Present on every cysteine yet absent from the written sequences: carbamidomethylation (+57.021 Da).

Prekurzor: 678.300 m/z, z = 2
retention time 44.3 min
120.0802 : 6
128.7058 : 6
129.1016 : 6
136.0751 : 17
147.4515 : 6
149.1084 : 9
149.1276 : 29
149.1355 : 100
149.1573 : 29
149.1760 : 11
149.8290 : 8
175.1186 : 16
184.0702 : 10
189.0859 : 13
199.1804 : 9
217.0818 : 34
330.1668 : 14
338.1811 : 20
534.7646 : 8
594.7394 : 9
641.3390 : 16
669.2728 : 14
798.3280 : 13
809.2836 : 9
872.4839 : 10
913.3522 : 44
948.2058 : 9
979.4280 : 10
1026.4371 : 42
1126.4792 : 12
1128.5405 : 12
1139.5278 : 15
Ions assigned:
  175.12 y1 +R
  338.18 y2 +Y
  798.33 y6
  913.35 y7 +D
  1026.44 y8 +L
  1139.53 y9 +I
  217.08 b2 +SE
  330.17 b3 +I
  189.09 a2
  136.08 imm(Y)
Assignment: SEILDESEDYR
Conf.: confident, 99%
Share of listed intensity explained: 40%
Backbone bonds with an ion: 6 of 10
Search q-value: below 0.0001
Protein's organism: Homo sapiens
Precursor neutral mass: 1354.585 Da
Order not fixed by the main ion series: S1-E2, E6-D9

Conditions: Organism(s): Homo sapiens. Experimental condition: material: retinal pigment epithelium, organelle-enriched fraction; clinical group: early AMD (Minnesota Grading System stage 2). The enzyme used for digestion was trypsin. The spectra were recorded on Orbitrap Fusion Lumos.